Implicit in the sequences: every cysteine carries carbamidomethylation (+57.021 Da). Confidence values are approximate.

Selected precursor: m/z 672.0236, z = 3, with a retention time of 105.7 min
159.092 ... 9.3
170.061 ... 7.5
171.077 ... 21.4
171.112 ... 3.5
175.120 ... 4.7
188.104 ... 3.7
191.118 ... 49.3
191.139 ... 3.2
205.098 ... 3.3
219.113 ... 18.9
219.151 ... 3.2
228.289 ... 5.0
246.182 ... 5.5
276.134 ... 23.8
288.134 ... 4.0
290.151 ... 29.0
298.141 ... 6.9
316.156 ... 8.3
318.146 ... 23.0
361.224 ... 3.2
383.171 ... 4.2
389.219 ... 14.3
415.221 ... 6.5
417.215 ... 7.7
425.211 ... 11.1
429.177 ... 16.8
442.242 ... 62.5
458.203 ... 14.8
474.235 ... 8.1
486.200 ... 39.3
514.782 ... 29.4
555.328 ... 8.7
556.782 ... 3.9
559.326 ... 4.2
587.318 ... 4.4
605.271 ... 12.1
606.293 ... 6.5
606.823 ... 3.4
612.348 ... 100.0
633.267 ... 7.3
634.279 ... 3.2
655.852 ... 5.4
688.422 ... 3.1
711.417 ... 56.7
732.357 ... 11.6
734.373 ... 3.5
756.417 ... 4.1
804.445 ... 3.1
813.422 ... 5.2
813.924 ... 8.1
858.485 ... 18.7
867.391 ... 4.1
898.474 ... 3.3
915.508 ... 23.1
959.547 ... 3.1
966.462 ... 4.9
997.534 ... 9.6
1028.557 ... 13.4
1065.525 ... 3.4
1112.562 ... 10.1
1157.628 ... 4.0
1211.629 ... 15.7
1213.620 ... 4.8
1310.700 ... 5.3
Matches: {"AFGLN(+0.98)SLVVDGHDVTELVK": "95%"}
Share of listed intensity explained: 21%
Cleavages seen: 8 of 18
Protein: transketolase (692848, Q2F645)
Position in protein: 205-223
Neutral mass: 2013.049 Da
Annotated peaks: 246.182 [y2], 688.422 [y6], 997.534 [y9], 1112.562 [y10], 556.782 [y10^2+], 1310.700 [y12], 655.852 [y12^2+], 813.422 [y15^2+], 898.474 [y17^2+], 219.113 [b2], 276.134 [b3], 389.219 [b4], 191.118 [a2], 361.224 [a4], 415.221 [internal N(+0.98)SLV], 813.924 [y15^2+ isotope]

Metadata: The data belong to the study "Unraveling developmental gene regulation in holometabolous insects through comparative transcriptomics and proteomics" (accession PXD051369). The specimen is from Bombyx mori. Conditions of this sample: material: whole animal; time: pupa, day 3 post-pupation; stage: pupa. Enzymatic digestion was performed using trypsin. Peptides were fragmented with HCD and the spectra were recorded on Orbitrap Exploris 480.